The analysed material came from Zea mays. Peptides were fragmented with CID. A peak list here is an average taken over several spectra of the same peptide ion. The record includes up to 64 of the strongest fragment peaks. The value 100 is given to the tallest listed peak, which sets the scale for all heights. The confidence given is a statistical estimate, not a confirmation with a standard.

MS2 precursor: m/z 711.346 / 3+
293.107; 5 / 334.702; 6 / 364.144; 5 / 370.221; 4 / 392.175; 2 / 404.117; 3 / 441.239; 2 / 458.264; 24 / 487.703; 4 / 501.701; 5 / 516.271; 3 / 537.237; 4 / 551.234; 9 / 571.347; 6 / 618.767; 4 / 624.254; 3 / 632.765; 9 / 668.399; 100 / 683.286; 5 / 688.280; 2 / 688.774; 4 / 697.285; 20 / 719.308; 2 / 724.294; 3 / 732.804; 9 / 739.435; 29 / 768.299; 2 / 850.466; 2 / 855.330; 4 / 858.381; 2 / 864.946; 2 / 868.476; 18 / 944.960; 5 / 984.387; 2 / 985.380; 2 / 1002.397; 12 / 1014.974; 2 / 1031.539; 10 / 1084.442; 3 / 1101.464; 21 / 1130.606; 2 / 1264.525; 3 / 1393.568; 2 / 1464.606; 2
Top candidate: NEC[Carbamidomethyl]INHSFVYEAPLPVSR
Confidence: 0.99
Other contenders: none close
Modifications: carbamidomethylation on C3 | Monoisotopic mass: 2131.0157 Da | Intensity explained: 93% | Order not fixed by the main ion series: N1-E2, I4-H6, P15-R18
What each peak is:
293.107; 5 <internal YE> / 334.702; 6 <y6++> / 364.144; 5 <internal YEA> / 370.221; 4 <y7++> / 392.175; 2 <internal VYE> / 404.117; 3 <b3> / 441.239; 2 <y4-NH3> / 458.264; 24 <y4> / 487.703; 4 <unassigned> / 501.701; 5 <b8++> / 516.271; 3 <y9++> / 537.237; 4 <unassigned> / 551.234; 9 <b9++> / 571.347; 6 <y5> / 618.767; 4 <unassigned> / 624.254; 3 <b10-NH3++> / 632.765; 9 <b10++> / 668.399; 100 <y6> / 683.286; 5 <unassigned> / 688.280; 2 <b11-H2O++> / 688.774; 4 <b11-NH3++> / 697.285; 20 <b11++> / 719.308; 2 <unassigned> / 724.294; 3 <b12-NH3++> / 732.804; 9 <b12++> / 739.435; 29 <y7> / 768.299; 2 <b6> / 850.466; 2 <y8-H2O> / 855.330; 4 <b7> / 858.381; 2 <unassigned> / 864.946; 2 <y15++> / 868.476; 18 <y8> / 944.960; 5 <y16++> / 984.387; 2 <b8-H2O> / 985.380; 2 <unassigned> / 1002.397; 12 <b8> / 1014.974; 2 <unassigned> / 1031.539; 10 <y9> / 1084.442; 3 <b9-NH3> / 1101.464; 21 <b9> / 1130.606; 2 <y10> / 1264.525; 3 <b10> / 1393.568; 2 <b11> / 1464.606; 2 <b12>